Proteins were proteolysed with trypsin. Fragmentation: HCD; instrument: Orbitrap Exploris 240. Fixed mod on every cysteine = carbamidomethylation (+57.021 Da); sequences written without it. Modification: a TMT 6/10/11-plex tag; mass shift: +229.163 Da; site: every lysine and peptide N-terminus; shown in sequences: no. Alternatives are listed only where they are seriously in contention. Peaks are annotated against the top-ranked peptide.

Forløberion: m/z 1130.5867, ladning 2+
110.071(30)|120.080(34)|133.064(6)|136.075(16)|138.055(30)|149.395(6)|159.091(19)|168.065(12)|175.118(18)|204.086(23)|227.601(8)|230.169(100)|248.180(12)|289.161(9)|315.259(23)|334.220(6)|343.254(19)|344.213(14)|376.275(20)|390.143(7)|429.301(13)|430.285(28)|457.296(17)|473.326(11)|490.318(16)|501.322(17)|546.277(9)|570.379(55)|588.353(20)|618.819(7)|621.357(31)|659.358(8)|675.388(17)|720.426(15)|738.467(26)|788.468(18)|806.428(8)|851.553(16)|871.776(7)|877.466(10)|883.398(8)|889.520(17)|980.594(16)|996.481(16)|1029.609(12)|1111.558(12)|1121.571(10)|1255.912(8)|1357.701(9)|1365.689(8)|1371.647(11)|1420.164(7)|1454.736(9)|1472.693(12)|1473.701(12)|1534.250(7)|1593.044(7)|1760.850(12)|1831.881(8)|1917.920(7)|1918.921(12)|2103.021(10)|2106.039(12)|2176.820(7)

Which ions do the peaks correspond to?
y1 +R at 175.118, y3 +GG at 289.161, y5 +WA at 546.277, y6 +L at 659.358, y7 +F at 806.428, y8 +A at 877.466, y10 +SF at 1111.558, y12 +ME at 1371.647, y13 +T at 1472.693, y18 at 1917.920, b1 +L at 343.254, b2 +S at 430.285, b3 +A at 501.322, b4 +S at 588.353, b5 +S at 675.388, b6 +L at 788.468, b7 +T at 889.520, b12 at 1454.736, b11-H2O at 1365.689, a1 at 315.259, a3 at 473.326, p-H2O(2+) at 1121.571, imm(F) at 120.080, imm(W) at 159.091, intact tag at 230.169, y13 isotope at 1473.701, y18 isotope at 1918.921

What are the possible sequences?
{"LSASSLTMESFAFLWAGGR": "firm, 99%"}

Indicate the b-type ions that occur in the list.
b1, b2, b3, b4, b5, b6, b7 and b12.

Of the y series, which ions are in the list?
y1, y3, y5, y6, y7, y8, y10, y12, y13 and y18.

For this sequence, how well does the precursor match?
By calculation the m/z is 1130.5853, which means an error of +1.2 ppm.

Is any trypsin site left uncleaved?
No site was missed.